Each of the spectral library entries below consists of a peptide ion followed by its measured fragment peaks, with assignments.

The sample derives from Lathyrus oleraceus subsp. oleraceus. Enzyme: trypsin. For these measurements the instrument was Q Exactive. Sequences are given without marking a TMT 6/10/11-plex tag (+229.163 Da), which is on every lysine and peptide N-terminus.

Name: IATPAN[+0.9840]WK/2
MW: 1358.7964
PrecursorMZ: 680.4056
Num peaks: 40
173.15 48
175.12 30
186.15 49
188.16 52
229.17 29
230.17 910 cleaved tag
253.25 803
255.26 770
257.26 682
259.27 616
284.12 23 internal PAN[+0.9840]
313.24 22
315.26 272 a1
342.27 32
343.25 360 b1
351.31 43
376.28 235 y1
386.30 42 a2
404.23 23
407.24 23
414.29 355 b2
471.31 74
471.35 22
487.34 70 a3
497.33 43 b3-H2O
515.34 241 b3
561.35 32
562.36 999 y2
631.38 22
655.43 21 a5
660.36 27 y3-NH3
677.38 177 y3
683.43 36 b5
748.42 26 y4
798.46 189 b6
809.44 41
845.47 121 y5
1017.55 34 y7
1201.68 27
1204.69 41
Conf.: 99%

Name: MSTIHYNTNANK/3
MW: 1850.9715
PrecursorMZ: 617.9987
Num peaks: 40
110.07 999 imm H
136.08 180 imm Y
175.12 53
188.16 45
216.10 53 internal NT
230.17 820 cleaved tag
247.20 51
253.25 822
255.25 820
259.26 667
301.13 57 internal HY
333.21 51 a1
361.21 132 b1
376.28 275 y1
448.24 166 b2
486.29 75
490.32 173 y2
501.29 43
504.33 45
505.26 48
510.62 38
521.29 81 a3
531.28 135 b3-H2O
549.29 587 b3
561.36 112 y3
605.21 50
634.38 263 a4
644.36 108 b4-H2O
644.60 44
658.37 52 y4-NH3
662.37 879 b4
675.40 125 y4
680.35 42
776.44 50 y5
799.43 427 b5
818.70 58
890.48 89 y6
1079.62 63
1176.79 85
1233.74 237
Conf.: 99%